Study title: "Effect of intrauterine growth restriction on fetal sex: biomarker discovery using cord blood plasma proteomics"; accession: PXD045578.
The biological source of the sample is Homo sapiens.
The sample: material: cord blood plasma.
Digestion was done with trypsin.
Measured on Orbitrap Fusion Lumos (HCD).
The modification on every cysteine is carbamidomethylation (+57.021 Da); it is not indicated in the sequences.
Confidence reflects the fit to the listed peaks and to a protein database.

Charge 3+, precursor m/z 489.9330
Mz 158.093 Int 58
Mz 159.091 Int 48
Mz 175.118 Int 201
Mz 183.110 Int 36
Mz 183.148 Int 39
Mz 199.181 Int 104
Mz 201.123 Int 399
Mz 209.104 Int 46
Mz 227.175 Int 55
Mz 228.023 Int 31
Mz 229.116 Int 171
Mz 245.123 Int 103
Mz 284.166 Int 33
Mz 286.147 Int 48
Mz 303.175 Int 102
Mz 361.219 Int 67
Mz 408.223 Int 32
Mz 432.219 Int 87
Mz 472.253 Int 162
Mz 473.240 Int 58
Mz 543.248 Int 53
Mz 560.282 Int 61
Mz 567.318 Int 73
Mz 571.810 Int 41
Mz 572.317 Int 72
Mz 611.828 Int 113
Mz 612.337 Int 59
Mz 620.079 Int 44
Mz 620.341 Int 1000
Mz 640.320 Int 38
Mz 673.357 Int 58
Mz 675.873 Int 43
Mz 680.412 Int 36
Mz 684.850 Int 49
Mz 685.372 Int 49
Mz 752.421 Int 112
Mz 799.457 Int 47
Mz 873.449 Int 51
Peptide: VEPLRAELQEGAR
Conf.: near certain, 99%
Other possibilities: none found
Modifications: none
Calculated mass: 1466.7841 Da
Backbone bonds with an ion: 10 of 12
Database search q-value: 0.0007
Protein's organism: Homo sapiens
Precursor neutral mass: 1466.777 Da
Peak assignments:
y1-NH3+	158.093
y1+	175.118
a2+	201.123
b2+	229.116
y3-NH3+	286.147
y3+	303.175
y4+	432.219
y5-NH3+	543.248
y5+	560.282
int(PLRAE)	567.318
y10++	571.810
b11++	611.828
y11++	620.341
y6+	673.357
y12++	684.850
y8+	873.449